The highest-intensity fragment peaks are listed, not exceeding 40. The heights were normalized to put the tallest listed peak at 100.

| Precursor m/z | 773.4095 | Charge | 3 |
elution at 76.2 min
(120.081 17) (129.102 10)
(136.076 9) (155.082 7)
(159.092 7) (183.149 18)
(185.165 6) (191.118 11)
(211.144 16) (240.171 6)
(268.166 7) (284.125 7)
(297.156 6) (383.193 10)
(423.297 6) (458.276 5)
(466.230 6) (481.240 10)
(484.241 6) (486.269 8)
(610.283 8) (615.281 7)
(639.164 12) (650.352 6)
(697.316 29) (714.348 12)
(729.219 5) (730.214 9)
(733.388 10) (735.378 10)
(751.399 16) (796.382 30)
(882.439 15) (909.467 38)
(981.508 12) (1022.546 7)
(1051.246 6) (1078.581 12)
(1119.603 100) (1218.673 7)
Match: AFPGIPGVETMVPIIVSEGYNK (fairly high, 90%)
Mods: none | Monoisotopic mass: 2317.2028 Da | Share of listed intensity explained: 69% | Bond coverage: 9 of 21 | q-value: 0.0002 | Precursor neutral mass: 2317.207 Da | Specificity: one end was not made by the enzyme | Order taken from the database: A1-I5, P6-M11, G19-K22
Peak identities:
120.081,Imm-F
129.102,y1-H2O
136.076,Imm-Y
155.082,internal PG
183.149,internal IP-CO
191.118,a2
211.144,internal IP
268.166,internal PGI
383.193,internal PGVE
423.297,internal VPII
458.276,a5
481.240,y4
484.241,internal PGVET
486.269,b5
610.283,y5
615.281,internal PGVETM
697.316,y6
796.382,y7
909.467,y8
1022.546,y9
1119.603,y10
1218.673,y11

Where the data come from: Cleavage enzyme: trypsin. Instrument | Orbitrap Exploris 480.